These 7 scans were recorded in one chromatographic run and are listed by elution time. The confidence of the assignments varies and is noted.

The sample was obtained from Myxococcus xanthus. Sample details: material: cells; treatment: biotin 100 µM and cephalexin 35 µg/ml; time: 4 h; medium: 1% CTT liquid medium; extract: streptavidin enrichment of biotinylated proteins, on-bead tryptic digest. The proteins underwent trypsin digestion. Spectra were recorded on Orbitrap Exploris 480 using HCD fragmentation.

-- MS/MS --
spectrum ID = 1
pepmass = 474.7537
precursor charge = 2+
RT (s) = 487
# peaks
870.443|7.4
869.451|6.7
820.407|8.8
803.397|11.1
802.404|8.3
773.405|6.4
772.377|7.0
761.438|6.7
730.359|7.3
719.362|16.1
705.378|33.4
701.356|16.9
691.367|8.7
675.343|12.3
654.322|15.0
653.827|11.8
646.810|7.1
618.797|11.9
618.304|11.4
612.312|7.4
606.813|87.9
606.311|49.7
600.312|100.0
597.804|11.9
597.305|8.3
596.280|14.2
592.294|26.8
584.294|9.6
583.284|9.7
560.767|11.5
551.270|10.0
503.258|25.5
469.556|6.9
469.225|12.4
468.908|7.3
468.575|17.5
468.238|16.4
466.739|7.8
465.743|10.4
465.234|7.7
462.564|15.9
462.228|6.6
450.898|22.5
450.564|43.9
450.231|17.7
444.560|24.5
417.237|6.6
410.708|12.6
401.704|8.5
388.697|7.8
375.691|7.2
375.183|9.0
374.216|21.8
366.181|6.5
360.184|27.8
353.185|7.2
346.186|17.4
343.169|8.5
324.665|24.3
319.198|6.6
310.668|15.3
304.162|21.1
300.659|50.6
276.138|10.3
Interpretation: DKLSADTAK (0.90)
Taxon: Myxococcus xanthus
Fragment assignments: 319.198 y3, 592.294 y6, 705.378 y7, 417.237 y8^2, 366.181 b7^2, 802.404 b8, 401.704 b8^2, 465.743 p-H2O^2
Looks chimeric with: AHGREPATPEQAR, 3+, precursor 473.91. Ions: 374.216 y3, 503.258 y4, 551.270 b5, 600.312 y5, 701.356 y6, 719.362 b7, 820.407 b8, 869.451 y8

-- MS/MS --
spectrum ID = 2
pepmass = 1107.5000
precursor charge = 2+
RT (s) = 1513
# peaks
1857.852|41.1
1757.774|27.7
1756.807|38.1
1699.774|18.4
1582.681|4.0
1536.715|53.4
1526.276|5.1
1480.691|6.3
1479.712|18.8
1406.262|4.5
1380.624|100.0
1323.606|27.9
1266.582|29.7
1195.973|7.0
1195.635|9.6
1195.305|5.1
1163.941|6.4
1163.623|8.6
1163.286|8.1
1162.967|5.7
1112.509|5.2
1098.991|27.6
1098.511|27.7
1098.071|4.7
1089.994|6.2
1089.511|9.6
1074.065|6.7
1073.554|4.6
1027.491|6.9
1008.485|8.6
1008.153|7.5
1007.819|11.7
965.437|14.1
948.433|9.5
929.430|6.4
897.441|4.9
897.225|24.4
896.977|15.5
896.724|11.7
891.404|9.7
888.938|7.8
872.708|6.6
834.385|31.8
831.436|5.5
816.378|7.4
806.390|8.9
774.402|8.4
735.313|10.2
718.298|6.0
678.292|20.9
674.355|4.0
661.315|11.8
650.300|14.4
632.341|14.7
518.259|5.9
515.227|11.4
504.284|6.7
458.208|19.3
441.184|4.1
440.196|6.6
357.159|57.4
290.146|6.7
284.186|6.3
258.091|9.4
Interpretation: C[Carbamidomethyl]PVTGYGVGGPGFMSDQTLDR (0.99)
Fragment assignments: 290.146 y2, 504.284 y4, 632.341 y5, 965.437 y8, 1112.509 y9, 1266.582 y11, 1323.606 y12, 1479.712 y14, 1536.715 y15, 1699.774 y16, 1756.807 y17, 1857.852 y18, 929.430 y18^2, 1027.491 y20^2, 258.091 b2, 357.159 b3, 458.208 b4, 515.227 b5, 678.292 b6, 735.313 b7, 834.385 b8, 891.404 b9, 948.433 b10, 1380.624 b14, 1582.681 b16, 440.196 b4-H2O, 816.378 b8-H2O, 650.300 a6, 806.390 a8, 1098.511 p-H2O^2, 1098.991 p-NH3^2, 518.259 int. PVTGY

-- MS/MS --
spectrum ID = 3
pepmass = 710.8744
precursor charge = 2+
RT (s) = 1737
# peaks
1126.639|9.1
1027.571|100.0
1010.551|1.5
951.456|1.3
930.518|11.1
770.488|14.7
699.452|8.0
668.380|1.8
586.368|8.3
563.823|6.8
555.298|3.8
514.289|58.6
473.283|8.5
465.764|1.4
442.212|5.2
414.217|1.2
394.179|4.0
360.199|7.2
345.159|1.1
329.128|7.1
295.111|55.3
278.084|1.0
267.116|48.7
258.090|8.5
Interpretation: YMVPC[Carbamidomethyl]ALIIGQR (0.99)
Fragment assignments: 360.199 y3, 473.283 y4, 586.368 y5, 699.452 y6, 770.488 y7, 930.518 y8, 465.764 y8^2, 1027.571 y9, 514.289 y9^2, 1126.639 y10, 563.823 y10^2, 295.111 b2, 394.179 b3, 1010.551 y9-NH3, 267.116 a2, 258.090 int. PC[Carbamidomethyl], 329.128 int. PC[Carbamidomethyl]A, 345.159 int. C[Carbamidomethyl]AL, 442.212 int. PC[Carbamidomethyl]AL, 555.298 int. PC[Carbamidomethyl]ALI, 668.380 int. PC[Carbamidomethyl]ALII

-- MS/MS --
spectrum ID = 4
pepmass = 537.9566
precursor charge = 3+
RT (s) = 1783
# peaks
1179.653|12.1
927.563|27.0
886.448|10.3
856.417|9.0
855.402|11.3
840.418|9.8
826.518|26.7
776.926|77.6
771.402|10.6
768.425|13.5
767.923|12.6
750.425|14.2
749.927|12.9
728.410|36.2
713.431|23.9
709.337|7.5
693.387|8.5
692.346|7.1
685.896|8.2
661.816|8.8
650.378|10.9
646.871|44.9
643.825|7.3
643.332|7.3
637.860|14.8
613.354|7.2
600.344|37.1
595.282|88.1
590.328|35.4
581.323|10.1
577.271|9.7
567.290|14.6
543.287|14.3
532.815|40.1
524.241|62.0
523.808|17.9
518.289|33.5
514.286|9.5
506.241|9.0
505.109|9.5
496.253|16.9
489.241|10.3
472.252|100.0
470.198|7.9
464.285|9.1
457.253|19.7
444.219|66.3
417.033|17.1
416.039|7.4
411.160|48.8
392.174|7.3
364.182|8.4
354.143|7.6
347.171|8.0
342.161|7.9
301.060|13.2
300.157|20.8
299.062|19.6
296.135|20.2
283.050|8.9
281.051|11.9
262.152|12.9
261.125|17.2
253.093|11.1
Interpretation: LASELVIDDIVPGDR (0.90)
Fragment assignments: 347.171 y3, 444.219 y4, 543.287 y5, 771.402 y7, 514.286 b5, 613.354 b6
Looks chimeric with: SHADLAPYIDHTLLKPEAR, 4+, precursor 537.54. Ions: 296.135 b3, 411.160 b4, 472.252 y4, 595.282 b6, 600.344 y5, 713.431 y6, 826.518 y7, 855.402 b8, 927.563 y8, 1179.653 y10

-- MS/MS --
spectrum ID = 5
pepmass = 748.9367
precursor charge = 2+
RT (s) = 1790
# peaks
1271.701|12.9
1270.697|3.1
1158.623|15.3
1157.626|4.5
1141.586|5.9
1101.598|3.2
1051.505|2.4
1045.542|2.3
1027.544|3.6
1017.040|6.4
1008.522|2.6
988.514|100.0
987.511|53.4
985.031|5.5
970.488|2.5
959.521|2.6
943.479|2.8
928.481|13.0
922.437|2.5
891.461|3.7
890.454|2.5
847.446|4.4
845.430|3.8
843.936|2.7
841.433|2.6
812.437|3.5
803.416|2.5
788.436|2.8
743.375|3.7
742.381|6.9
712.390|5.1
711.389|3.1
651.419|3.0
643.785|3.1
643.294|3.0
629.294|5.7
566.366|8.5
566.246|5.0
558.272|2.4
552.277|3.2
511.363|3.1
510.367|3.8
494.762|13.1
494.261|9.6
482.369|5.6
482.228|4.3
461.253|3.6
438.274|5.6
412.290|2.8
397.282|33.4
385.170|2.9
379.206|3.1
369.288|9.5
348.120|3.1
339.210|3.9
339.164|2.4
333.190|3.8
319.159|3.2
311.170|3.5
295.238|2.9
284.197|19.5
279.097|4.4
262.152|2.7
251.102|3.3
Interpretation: IIIGIPSGITEVER (0.90)
Taxon: Myxococcus xanthus
Fragment assignments: 803.416 y7, 890.454 y8, 987.511 y9, 494.261 y9^2, 1157.626 y11, 1270.697 y12, 397.282 b4, 510.367 b5, 970.488 y9-NH3, 369.288 a4, 482.369 a5, 284.197 int. IIG

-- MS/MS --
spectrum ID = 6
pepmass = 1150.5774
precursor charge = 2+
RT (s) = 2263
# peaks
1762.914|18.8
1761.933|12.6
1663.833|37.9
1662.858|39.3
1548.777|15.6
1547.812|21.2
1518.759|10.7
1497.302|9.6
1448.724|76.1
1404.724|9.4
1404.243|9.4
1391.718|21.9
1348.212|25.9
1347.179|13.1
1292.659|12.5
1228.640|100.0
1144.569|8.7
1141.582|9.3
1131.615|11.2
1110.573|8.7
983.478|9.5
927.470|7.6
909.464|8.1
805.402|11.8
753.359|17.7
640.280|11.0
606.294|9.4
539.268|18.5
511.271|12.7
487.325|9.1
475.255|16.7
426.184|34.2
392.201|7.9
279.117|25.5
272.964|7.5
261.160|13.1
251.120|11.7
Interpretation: FMFLVDVGYPTADEEVQIVK (0.90)
Fragment assignments: 487.325 y4, 1228.640 y11, 1391.718 y12, 1448.724 y13, 1547.812 y14, 279.117 b2, 426.184 b3, 539.268 b4, 753.359 b6, 909.464 b8, 251.120 a2, 511.271 a4, 1141.582 p-H2O^2, 261.160 int. FL, 392.201 int. MFL, 475.255 int. FLVD

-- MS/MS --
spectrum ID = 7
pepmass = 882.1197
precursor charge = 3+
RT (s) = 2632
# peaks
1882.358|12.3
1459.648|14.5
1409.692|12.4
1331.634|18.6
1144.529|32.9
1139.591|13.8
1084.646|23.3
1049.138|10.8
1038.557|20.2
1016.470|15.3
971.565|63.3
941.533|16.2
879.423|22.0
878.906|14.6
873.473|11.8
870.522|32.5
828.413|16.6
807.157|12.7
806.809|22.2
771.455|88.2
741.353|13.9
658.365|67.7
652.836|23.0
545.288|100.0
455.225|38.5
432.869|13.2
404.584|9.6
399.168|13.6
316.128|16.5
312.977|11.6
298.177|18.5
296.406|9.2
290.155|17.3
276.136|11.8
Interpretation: FQGGPGTEELQWETLTVLLPAMAR (0.45) / FQGGPGTEEIQWETLTVLLPAMAR (0.45)
Fragment assignments for the first candidate: 545.288 y5, 658.365 y6, 771.455 y7, 870.522 y8, 971.565 y9, 1084.646 y10, 276.136 b2, 1016.470 b10, 1144.529 b11, 1459.648 b13, 316.128 b3-NH3